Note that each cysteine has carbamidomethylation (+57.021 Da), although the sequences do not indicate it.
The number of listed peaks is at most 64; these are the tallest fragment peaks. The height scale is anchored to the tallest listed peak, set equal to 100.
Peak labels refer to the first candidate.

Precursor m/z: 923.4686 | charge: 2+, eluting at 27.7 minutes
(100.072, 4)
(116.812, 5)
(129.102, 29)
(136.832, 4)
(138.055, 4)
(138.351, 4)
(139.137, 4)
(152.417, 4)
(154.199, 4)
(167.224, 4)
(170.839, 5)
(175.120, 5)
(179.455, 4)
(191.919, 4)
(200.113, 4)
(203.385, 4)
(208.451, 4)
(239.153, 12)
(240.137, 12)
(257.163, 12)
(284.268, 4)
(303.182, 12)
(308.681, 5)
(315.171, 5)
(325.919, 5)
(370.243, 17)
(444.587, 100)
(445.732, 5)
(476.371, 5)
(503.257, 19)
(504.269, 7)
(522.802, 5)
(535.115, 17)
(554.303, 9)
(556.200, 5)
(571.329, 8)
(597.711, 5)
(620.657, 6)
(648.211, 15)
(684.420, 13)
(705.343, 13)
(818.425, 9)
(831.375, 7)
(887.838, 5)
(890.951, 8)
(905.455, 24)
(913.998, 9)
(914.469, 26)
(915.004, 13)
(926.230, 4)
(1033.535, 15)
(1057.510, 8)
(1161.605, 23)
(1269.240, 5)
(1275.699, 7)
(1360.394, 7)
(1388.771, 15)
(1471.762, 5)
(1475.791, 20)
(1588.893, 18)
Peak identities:
y1 +R 175.12
y2 +Q 303.18
y4 +AE 503.26
y8 905.46
b2 +KQ 257.16
b3 +I 370.24
b5 +SN 571.33
b6 +L 684.42
b2-H2O 239.15
b2-NH3 240.14
b5-NH3 554.30
parent-H2O²⁺ 914.47
internal-ISN 315.17
Sequence: KQISNLQQ(deam)SISDAEQR, probability 0.35; alternatively KQISNLQ(deam)QSISDAEQR, probability 0.30; alternatively KQISN(deam)LQQSISDAEQR, probability 0.15; alternatively KQISNLQQSISDAEQR at M+1, probability 0.05
Organism: Homo sapiens

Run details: Sampled organism(s): Homo sapiens. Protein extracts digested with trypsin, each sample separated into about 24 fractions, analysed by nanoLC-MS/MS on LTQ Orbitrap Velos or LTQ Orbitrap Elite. Protease: trypsin. The fragmentation method was HCD.